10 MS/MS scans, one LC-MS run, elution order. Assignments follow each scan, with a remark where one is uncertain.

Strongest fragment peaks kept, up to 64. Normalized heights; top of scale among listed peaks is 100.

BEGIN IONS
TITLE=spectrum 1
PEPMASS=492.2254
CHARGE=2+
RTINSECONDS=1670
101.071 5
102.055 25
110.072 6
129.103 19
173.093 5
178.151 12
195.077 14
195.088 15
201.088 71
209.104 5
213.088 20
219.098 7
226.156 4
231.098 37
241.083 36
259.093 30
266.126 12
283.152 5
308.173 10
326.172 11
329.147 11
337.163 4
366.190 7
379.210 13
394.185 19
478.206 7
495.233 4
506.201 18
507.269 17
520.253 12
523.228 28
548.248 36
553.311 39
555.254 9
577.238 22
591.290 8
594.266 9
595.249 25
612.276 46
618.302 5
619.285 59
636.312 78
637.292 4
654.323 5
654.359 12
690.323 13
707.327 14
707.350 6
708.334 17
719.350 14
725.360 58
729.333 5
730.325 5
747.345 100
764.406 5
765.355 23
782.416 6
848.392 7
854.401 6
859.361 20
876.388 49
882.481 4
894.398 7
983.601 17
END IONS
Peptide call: EEIGHAQEA
Chance of being right: 0.99
Molecular formula: C40H62N12O17 | Error: +0.7 ppm | Bond coverage: 7 of 8 | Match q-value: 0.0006 | Taxon: Homo sapiens | Precursor neutral mass: 982.436 Da
Matched peaks: 101.071: imm Q, 102.055: a_1, 110.072: imm H, 195.088: internal GH, 201.088: y_2-H2O, 209.104: internal HA, 219.098: y_2, 231.098: a_2, 241.083: b_2-H2O, 259.093: b_2, 266.126: internal GHA, 308.173: internal IGH, 329.147: y_3-H2O, 337.163: internal HAQ, 379.210: internal IGHA, 394.185: internal GHAQ, 548.248: b_5-H2O, 555.254: y_5, 594.266: y_6-H2O, 595.249: y_6-NH3, 612.276: y_6, 619.285: b_6-H2O, 637.292: b_6, 707.350: y_7-H2O, 708.334: y_7-NH3, 725.360: y_7, 747.345: b_7-H2O, 765.355: b_7, 854.401: y_8, 876.388: b_8-H2O, 894.398: b_8

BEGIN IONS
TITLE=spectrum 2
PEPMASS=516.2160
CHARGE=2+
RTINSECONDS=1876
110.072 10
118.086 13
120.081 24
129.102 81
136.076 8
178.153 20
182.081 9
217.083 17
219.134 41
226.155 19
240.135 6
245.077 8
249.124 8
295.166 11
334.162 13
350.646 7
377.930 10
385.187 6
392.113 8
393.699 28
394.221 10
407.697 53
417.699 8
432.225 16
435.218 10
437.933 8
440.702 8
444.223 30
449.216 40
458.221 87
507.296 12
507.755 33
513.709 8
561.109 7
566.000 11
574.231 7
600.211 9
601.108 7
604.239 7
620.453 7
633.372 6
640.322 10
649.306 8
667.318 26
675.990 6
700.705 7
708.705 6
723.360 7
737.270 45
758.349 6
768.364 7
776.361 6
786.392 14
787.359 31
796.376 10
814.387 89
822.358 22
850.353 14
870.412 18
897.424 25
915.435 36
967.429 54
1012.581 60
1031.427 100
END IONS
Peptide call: DEM(ox)AHHLY
Chance of being right: 0.90
Molecular formula: C44H62N12O15S | Error: -0.4 ppm | Bond coverage: 5 of 7 | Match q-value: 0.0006 | Taxon: Homo sapiens | Precursor neutral mass: 1030.417 Da
Matched peaks: 110.072: imm H, 136.076: imm Y, 182.081: y_1, 217.083: a_2, 245.077: b_2, 295.166: y_2, 392.113: b_3, 432.225: y_3, 600.211: b_5, 640.322: y_5, 723.360: y_6-CH4SO, 737.270: b_6, 787.359: y_6, 822.358: a_7, 850.353: b_7, 1031.427: prec

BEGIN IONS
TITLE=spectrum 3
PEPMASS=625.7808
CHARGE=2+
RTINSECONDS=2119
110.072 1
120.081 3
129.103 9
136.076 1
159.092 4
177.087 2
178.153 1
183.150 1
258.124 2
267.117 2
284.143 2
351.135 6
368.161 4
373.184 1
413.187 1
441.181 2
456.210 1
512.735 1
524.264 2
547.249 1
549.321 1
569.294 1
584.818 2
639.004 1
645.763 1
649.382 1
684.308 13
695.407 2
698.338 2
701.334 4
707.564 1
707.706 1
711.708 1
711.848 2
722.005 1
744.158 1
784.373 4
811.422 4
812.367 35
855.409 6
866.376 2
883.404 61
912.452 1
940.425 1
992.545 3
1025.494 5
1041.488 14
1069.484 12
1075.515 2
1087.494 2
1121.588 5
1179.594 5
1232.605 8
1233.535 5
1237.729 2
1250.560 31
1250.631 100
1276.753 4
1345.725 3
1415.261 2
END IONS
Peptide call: RTDSSHQAWY
Chance of being right: 0.99
Molecular formula: C54H75N17O18 | Error: -0.4 ppm | Bond coverage: 6 of 9 | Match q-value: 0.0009 | Taxon: Homo sapiens | Precursor neutral mass: 1249.547 Da
Matched peaks: 110.072: imm H, 136.076: imm Y, 159.092: imm W, 368.161: y_2, 373.184: b_3, 547.249: b_5, 684.308: b_6, 784.373: a_7, 812.367: b_7, 855.409: a_8, 866.376: b_8-NH3, 883.404: b_8, 1041.488: a_9, 1069.484: b_9, 1250.560: prec

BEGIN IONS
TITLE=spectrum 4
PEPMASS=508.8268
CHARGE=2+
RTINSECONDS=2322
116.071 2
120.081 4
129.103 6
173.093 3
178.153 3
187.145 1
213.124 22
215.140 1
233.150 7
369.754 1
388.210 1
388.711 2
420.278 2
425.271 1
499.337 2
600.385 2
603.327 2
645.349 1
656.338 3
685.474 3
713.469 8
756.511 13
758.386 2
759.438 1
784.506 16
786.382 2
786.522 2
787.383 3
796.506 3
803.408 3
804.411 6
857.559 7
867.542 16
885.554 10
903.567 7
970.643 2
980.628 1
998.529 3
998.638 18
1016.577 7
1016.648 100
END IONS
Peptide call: RLTKTLATI
Chance of being right: 0.99
Molecular formula: C45H85N13O13 | Error: +0.1 ppm | Bond coverage: 5 of 8 | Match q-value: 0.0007 | Taxon: Homo sapiens | Precursor neutral mass: 1015.639 Da
Matched peaks: 215.140: y_2-H2O, 233.150: y_2, 499.337: b_4, 600.385: b_5, 685.474: a_6, 713.469: b_6, 756.511: a_7, 784.506: b_7, 857.559: a_8, 867.542: b_8-H2O, 885.554: b_8, 1016.648: prec

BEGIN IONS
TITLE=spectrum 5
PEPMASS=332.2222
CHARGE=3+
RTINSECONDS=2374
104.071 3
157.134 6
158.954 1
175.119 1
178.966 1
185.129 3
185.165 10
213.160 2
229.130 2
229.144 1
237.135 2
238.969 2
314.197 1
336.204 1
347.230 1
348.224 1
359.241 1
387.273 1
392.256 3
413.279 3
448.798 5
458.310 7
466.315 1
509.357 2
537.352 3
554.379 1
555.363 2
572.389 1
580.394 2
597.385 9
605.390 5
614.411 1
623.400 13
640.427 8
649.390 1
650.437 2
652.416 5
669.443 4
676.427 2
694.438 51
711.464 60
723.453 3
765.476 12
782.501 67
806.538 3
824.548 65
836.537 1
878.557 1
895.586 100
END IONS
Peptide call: VLAPRVLRA
Chance of being right: 0.99
Molecular formula: C45H83N15O10 | Error: +0.0 ppm | Bond coverage: 6 of 8 | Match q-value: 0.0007 | Taxon: Homo sapiens | Precursor neutral mass: 993.645 Da
Matched peaks: 157.134: internal LA-CO, 185.129: internal LA, 185.165: a_2, 213.160: b_2, 229.130: y_2-NH3, 359.241: y_3, 458.310: y_4, 466.315: internal PRVL, 509.357: a_5, 537.352: b_5, 597.385: y_5-NH3, 614.411: y_5, 694.438: y_6-NH3, 711.464: y_6, 765.476: y_7-NH3, 782.501: y_7, 878.557: y_8-NH3, 895.586: y_8

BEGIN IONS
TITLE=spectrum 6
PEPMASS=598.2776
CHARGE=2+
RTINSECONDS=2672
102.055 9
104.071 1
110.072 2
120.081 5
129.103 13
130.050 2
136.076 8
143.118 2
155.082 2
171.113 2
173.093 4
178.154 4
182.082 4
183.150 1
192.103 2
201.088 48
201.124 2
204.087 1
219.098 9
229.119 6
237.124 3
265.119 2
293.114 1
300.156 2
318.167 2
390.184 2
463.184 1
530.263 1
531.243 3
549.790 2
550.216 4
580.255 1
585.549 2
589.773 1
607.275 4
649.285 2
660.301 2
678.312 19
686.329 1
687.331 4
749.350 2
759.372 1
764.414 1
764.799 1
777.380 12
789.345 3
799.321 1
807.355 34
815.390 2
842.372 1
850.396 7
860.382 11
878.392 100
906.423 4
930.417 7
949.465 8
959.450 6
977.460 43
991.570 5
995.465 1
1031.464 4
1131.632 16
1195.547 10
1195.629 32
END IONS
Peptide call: AEKSDFEAVEA
Chance of being right: 0.99
Molecular formula: C51H78N12O21 | Error: +0.2 ppm | Bond coverage: 6 of 10 | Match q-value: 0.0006 | Taxon: Homo sapiens | Precursor neutral mass: 1194.541 Da
Matched peaks: 102.055: imm E, 120.081: imm F, 143.118: internal AV-CO, 171.113: internal AV, 173.093: a_2, 201.088: b_2, 201.124: internal VE-CO, 219.098: y_2, 229.119: internal VE, 300.156: y_3-H2O, 318.167: y_3, 463.184: internal DFEA, 531.243: b_5, 660.301: b_6-H2O, 678.312: b_6, 789.345: b_7-H2O, 807.355: b_7, 850.396: a_8, 860.382: b_8-H2O, 878.392: b_8, 949.465: a_9, 959.450: b_9-H2O, 977.460: b_9, 995.465: y_9, 1195.547: prec

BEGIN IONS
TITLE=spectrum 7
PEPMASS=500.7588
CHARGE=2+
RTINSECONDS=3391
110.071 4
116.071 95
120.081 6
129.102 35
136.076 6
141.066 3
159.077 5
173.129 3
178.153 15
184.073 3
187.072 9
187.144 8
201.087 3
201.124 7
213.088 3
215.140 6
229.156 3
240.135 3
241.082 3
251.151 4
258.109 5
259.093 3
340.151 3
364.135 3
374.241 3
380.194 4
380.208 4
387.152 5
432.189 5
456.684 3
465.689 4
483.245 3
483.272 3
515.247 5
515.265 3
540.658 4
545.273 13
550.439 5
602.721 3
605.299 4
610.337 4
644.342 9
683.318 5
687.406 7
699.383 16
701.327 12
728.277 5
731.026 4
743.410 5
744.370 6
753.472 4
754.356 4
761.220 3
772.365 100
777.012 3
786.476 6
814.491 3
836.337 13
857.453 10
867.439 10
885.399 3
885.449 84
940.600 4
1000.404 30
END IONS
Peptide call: GEAEKWAIP
Chance of being right: 0.99
Molecular formula: C46H69N11O14 | Error: +0.5 ppm | Bond coverage: 7 of 8 | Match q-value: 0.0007 | Taxon: Homo sapiens | Precursor neutral mass: 999.503 Da
Matched peaks: 116.071: y_1, 159.077: a_2, 187.072: b_2, 201.087: internal EA, 229.156: y_2, 258.109: b_3, 387.152: b_4, 515.247: b_5, 515.265: internal AEKW, 683.318: b_6-H2O, 701.327: b_6, 743.410: y_6, 744.370: a_7, 754.356: b_7-H2O, 772.365: b_7, 857.453: a_8, 867.439: b_8-H2O, 885.449: b_8

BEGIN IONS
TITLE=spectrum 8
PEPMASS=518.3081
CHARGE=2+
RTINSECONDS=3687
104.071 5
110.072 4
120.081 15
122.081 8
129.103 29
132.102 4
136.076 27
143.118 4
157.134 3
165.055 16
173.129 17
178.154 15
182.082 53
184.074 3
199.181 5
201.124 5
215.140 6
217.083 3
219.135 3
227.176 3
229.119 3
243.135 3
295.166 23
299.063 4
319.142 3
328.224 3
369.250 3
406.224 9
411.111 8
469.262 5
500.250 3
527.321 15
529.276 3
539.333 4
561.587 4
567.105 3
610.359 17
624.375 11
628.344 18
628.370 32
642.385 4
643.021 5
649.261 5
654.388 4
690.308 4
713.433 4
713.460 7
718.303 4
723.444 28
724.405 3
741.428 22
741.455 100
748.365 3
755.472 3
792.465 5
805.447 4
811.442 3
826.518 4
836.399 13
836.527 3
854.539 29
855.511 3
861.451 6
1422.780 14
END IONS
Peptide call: KEVAVTLIY
Chance of being right: 0.70
Also possible: LITQATLLY (prob. 0.30)
Another sequence also explains some of the peaks.
Precursor neutral mass: 1034.602 Da
Matched peaks (top candidate): 136.076: imm Y, 173.129: internal VT-CO, 182.082: y_1, 199.181: internal LI-CO, 201.124: internal VT, 215.140: internal TL, 227.176: internal LI, 229.119: internal EV, 295.166: y_2, 328.224: internal TLI, 527.321: b_5, 610.359: b_6-H2O, 628.370: b_6, 713.460: a_7, 723.444: b_7-H2O, 741.455: b_7, 836.527: b_8-H2O, 854.539: b_8

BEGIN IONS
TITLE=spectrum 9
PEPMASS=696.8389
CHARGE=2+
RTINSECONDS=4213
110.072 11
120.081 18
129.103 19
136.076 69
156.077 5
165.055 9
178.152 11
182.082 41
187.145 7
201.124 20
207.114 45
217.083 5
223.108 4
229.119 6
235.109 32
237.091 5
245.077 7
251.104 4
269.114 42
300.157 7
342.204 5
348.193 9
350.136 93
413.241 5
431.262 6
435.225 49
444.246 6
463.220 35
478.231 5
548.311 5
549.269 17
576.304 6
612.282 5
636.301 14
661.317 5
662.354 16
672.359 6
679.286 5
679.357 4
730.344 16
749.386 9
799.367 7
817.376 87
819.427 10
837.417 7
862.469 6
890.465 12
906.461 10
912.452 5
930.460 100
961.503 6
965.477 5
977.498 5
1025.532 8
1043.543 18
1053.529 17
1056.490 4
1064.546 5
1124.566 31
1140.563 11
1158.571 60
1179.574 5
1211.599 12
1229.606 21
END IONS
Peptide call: YADIISKDFASY
Chance of being right: 0.99
Molecular formula: C65H93N13O21 | Error: +1.7 ppm | Bond coverage: 10 of 11 | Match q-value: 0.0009 | Taxon: Homo sapiens | Precursor neutral mass: 1391.663 Da
Matched peaks: 120.081: imm F, 136.076: imm Y, 182.082: y_1, 201.124: internal IS, 207.114: a_2, 229.119: internal DI, 235.109: b_2, 251.104: y_2-H2O, 269.114: y_2, 300.157: internal ADI, 342.204: internal DII, 350.136: b_3, 413.241: internal ADII, 435.225: a_4, 444.246: internal ISKD, 463.220: b_4, 478.231: internal SKDF, 548.311: a_5, 576.304: b_5, 730.344: y_6, 799.367: y_7-H2O, 817.376: y_7, 906.461: b_8, 912.452: y_8-H2O, 930.460: y_8, 1025.532: y_9-H2O, 1043.543: y_9, 1053.529: b_9, 1124.566: b_10, 1140.563: y_10-H2O, 1158.571: y_10, 1211.599: b_11, 1229.606: y_11

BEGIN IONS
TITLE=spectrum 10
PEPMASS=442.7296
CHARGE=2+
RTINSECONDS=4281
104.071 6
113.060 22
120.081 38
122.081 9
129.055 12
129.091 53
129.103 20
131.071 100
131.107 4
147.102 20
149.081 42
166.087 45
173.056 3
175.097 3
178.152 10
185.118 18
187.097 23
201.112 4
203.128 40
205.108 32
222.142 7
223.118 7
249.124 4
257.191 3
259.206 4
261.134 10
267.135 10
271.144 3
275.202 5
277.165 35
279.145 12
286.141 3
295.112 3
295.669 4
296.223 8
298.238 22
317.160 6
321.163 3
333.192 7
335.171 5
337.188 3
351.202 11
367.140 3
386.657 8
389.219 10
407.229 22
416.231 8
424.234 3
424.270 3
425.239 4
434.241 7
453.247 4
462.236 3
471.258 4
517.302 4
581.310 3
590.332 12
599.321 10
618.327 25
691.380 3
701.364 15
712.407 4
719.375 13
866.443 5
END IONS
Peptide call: DGLKGFTF
Chance of being right: 0.95
Molecular formula: C42H61N9O12 | Error: +0.8 ppm | Bond coverage: 5 of 7 | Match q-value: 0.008 | Taxon: Homo sapiens | Precursor neutral mass: 883.445 Da
Matched peaks: 120.081: imm F, 166.087: y_1, 173.056: b_2, 249.124: y_2-H2O, 267.135: y_2, 286.141: b_3, 333.192: internal KGF, 434.241: internal KGFT, 453.247: b_5-H2O, 471.258: b_5, 581.310: y_5-H2O, 590.332: a_6, 599.321: y_5, 618.327: b_6, 691.380: a_7, 701.364: b_7-H2O, 712.407: y_6, 719.375: b_7

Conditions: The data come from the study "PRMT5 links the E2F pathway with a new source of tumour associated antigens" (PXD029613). Sample: Homo sapiens. Enzyme: none (no digestion step). Instrument used: Orbitrap Fusion Lumos.